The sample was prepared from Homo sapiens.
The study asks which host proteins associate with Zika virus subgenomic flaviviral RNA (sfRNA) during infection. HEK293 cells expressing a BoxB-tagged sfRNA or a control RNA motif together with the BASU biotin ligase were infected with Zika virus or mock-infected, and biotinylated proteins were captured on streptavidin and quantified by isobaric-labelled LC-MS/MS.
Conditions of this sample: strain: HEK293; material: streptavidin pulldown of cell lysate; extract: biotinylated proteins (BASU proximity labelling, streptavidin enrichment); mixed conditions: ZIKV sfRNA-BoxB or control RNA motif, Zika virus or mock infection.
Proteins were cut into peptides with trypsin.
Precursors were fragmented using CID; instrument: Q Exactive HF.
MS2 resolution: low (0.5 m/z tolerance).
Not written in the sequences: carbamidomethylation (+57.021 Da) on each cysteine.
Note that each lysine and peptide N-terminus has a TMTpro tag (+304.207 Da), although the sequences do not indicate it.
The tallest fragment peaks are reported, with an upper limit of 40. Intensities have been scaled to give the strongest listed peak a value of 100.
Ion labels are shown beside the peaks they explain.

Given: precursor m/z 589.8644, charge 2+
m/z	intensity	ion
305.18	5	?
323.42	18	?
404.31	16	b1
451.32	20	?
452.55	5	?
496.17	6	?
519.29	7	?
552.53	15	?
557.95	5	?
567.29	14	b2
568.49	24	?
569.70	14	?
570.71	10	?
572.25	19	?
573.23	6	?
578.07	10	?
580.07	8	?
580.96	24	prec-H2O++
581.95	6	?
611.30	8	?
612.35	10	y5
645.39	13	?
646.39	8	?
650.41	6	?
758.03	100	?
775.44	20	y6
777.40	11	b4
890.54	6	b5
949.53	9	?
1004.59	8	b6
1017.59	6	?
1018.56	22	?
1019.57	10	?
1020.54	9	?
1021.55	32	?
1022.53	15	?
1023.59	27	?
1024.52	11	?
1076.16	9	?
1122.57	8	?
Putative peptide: VYPLINR
Estimated probability: 98%
Share of listed intensity explained: 19%
Bond coverage: 5 of 6
Protein match: Mitogen-activated protein kinase kinase kinase kinase 4 (MAP4K4, O95819)
Protein positions: 958-964
Protein's organism: Homo sapiens
Neutral mass: 1177.714 Da
Order taken from the database: P3-L4